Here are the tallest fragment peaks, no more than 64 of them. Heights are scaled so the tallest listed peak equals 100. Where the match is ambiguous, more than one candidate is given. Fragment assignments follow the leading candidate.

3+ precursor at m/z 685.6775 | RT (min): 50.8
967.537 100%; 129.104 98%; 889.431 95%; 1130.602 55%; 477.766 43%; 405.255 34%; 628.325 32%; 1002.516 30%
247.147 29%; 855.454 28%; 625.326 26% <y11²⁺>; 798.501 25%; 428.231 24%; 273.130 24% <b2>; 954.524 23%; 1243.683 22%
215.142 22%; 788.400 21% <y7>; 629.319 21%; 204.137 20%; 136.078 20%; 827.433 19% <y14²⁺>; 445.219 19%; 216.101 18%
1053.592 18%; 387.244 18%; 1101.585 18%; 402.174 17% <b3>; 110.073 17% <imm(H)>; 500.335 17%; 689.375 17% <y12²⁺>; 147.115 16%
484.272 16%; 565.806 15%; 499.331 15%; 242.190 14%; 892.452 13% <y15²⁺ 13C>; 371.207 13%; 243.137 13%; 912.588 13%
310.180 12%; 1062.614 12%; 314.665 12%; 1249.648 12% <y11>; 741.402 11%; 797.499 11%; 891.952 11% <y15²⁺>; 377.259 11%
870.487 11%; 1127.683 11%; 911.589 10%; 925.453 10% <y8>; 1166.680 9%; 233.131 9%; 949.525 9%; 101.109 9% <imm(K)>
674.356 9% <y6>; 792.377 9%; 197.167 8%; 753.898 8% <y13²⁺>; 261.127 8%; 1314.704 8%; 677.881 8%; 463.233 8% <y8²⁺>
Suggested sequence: [Formyl]-MIEFEKPNIHNIEEGAR
Probability correct: 35%
Measured neutral mass: 2054.011 Da

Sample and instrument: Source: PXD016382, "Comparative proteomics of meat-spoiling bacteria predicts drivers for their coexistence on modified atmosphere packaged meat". Experimental condition: material: bacterial cells; medium: meat simulation medium; time: exponential growth phase. Proteolysis: trypsin. Spectra were recorded on Q Exactive HF-X using HCD fragmentation.